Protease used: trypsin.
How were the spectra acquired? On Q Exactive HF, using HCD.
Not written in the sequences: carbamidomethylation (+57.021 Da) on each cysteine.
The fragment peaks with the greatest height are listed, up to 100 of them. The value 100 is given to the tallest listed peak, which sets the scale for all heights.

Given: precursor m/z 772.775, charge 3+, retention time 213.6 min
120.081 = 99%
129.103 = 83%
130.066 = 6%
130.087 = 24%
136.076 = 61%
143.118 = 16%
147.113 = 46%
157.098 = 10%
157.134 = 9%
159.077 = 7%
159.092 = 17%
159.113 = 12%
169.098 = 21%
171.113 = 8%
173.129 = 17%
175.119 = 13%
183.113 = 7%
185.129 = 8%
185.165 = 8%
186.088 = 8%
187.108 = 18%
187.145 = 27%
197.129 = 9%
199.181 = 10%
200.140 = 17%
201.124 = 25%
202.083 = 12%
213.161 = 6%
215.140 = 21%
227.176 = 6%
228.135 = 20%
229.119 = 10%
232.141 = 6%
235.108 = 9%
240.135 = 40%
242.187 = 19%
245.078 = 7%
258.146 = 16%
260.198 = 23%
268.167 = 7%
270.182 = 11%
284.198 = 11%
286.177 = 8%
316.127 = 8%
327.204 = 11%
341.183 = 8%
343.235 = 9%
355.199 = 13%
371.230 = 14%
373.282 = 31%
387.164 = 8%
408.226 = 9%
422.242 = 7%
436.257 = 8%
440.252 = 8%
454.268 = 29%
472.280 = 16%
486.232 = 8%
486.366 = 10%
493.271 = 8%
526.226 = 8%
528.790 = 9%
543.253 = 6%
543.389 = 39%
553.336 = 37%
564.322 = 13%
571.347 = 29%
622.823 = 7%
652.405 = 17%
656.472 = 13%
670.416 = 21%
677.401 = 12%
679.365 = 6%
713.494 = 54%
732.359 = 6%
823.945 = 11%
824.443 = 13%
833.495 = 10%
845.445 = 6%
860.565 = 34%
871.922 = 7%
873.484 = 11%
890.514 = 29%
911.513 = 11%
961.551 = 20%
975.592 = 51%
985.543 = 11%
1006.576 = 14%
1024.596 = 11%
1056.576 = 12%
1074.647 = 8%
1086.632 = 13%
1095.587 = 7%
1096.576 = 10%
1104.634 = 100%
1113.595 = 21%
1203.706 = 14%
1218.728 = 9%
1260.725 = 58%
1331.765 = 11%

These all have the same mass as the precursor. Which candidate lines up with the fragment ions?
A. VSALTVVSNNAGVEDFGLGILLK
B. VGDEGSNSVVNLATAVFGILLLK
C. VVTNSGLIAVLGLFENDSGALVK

A, VSALTVVSNNAGVEDFGLGILLK.

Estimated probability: 99%
Annotation: 120.08: immonium F | 129.10: y1-18 | 130.09: y1-17 | 143.12: int GL-28 | 147.11: y1 | 157.10: int GV | 157.13: int AL-28 | 159.08: int SA | 159.11: a2 | 169.10: b2-18 | 171.11: int GL | 173.13: int TV-28 | 183.11: int TV-18 | 185.13: int AL | 186.09: int NA | 187.11: b2 | 187.15: y3^2 | 197.13: int LT-18 | 199.18: int IL-28 | 201.12: int TV | 202.08: int SN | 215.14: int LT | 227.18: int IL | 228.14: int AGV | 229.12: int VE | 240.14: b3-18 | 242.19: y2-18 | 245.08: int ED | 258.15: b3 | 260.20: y2 | 268.17: int ALT-18 | 284.20: int LGI | 286.18: int ALT | 316.13: int SNN | 343.24: a4 | 371.23: b4 | 373.28: y3 | 387.16: int SNNA | 454.27: b5-18 | 472.28: b5 | 486.37: y4 | 543.39: y5 | 553.34: b6-18 | 571.35: b6 | 652.41: b7-18 | 656.47: y6 | 670.42: b7 | 713.49: y7 | 823.95: y16^2 | 824.44: y16^2 isotope | 860.57: y8 | 873.48: y17^2 | 975.59: y9 | 985.54: b10 | 1056.58: b11 | 1086.63: y10-18 | 1095.59: b12-18 | 1096.58: b12-17 | 1104.63: y10 | 1113.60: b12 | 1203.71: y11 | 1260.73: y12 | 1331.77: y13